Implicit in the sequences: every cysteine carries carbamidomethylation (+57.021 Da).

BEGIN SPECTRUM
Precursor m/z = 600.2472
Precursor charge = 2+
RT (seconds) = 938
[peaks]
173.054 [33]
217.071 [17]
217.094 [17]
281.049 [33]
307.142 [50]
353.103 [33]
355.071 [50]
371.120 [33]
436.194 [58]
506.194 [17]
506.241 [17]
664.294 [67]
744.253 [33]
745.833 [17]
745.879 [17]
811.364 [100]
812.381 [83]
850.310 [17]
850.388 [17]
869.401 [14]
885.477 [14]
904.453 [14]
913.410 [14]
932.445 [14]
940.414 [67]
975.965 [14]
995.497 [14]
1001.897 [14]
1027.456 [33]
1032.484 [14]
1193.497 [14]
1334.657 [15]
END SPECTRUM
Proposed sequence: DGSEFDIECK
How sure: 0.99
Not ruled out: -
Mods: only the fixed ones
Molecular formula: C49H74N12O21S
Precursor error: -1.1 ppm
Backbone bonds with an ion: 6 of 9
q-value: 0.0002
Fragment matches: 173.05: b2, 307.14: y2, 371.12: b4-H2O, 436.19: y3, 664.29: y5, 811.36: y6, 940.41: y7, 1027.46: y8

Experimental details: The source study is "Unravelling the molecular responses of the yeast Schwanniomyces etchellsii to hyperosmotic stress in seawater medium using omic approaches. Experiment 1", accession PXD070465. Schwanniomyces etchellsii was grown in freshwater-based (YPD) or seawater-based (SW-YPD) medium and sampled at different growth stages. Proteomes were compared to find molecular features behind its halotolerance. Conditions of this sample: organism: Schwanniomyces etchellsii; strain: CECT 11406; material: yeast cells. The proteins underwent trypsin digestion. Spectra were acquired on TripleTOF 6600+.